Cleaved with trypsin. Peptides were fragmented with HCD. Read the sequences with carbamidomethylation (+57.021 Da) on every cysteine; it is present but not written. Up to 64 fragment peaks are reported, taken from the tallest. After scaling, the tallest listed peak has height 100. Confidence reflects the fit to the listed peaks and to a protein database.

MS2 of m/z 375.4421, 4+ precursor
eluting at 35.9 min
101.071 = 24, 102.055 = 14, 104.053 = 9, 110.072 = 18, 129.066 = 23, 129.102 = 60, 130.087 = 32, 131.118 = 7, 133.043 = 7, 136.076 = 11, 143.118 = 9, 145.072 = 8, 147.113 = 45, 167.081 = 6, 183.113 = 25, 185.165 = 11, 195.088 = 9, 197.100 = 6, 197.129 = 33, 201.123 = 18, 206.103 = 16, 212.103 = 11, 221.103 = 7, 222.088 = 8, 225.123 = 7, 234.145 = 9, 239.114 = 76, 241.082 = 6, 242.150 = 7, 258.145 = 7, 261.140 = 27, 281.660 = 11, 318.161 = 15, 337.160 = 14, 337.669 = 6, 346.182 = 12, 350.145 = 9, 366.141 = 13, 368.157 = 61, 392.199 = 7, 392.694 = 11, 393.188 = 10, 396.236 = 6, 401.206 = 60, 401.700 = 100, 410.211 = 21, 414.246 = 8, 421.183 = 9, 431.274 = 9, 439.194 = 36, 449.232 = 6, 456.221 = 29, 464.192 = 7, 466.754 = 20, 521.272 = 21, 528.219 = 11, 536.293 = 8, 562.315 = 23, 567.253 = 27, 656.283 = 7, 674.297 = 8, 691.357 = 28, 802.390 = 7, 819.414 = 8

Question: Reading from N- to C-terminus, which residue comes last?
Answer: The residue is lysine (K).

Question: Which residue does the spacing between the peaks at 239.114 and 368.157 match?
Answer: The step is 129.043; glutamate (E) has residue mass 129.043 and matches it.

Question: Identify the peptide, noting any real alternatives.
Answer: THEAQIQEMRQK 0.99

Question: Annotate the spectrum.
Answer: imm. Q at 101.071, imm. E at 102.055, imm. M at 104.053, imm. H at 110.072, y1-H2O at 129.102, y1-NH3 at 130.087, y1 at 147.113, b2-H2O at 221.103, b2 at 239.114, internal-QI at 242.150, y2-NH3 at 258.145, y4 2+ at 281.660, y5-NH3 2+ at 337.669, y5 2+ at 346.182, b3-H2O at 350.145, b3 at 368.157, y6-H2O 2+ at 401.206, y6-NH3 2+ at 401.700, y6 2+ at 410.211, y3-NH3 at 414.246, b4-H2O at 421.183, y3 at 431.274, b4 at 439.194, y7 2+ at 466.754, y4 at 562.315, b5 at 567.253, y5 at 691.357, y6-NH3 at 802.390, y6 at 819.414

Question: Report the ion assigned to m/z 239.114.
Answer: m/z: 239.114 | Ion: b2 | Description: the first 2 residues (TH), charge 1+